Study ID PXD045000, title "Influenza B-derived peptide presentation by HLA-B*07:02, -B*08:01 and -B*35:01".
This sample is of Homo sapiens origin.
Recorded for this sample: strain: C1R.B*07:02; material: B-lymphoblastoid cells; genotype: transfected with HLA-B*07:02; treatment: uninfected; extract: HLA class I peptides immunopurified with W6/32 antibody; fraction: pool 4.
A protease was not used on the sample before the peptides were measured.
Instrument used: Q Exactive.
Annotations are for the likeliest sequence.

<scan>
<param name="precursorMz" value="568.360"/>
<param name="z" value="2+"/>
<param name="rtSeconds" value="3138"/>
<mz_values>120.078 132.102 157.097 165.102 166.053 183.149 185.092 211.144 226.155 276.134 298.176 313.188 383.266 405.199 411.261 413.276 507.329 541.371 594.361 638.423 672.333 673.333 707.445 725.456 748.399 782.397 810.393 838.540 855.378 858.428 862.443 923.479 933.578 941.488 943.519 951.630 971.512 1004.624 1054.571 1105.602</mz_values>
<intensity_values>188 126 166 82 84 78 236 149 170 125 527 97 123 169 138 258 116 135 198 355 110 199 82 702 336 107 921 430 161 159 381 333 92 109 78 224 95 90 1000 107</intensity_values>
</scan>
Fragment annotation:
132.102: y1
157.097: a2
185.092: b2
298.176: b3
313.188: int. SPK
383.266: a4
411.261: b4
413.276: y4
507.329: int. PKPLA
541.371: y5
638.423: y6
707.445: y7-H2O
725.456: y7
838.540: y8
933.578: b9
951.630: y9
1004.624: b10
Sequence: SPLISPKPLAL
Probability correct: 99%
Alternatives: none found
PTMs: none; Chemical formula: C54H94N12O14; Theoretical neutral mass: 1134.7012 Da; Matched intensity: 42%; Bonds covered: 8 of 10; Measured neutral mass: 1134.705 Da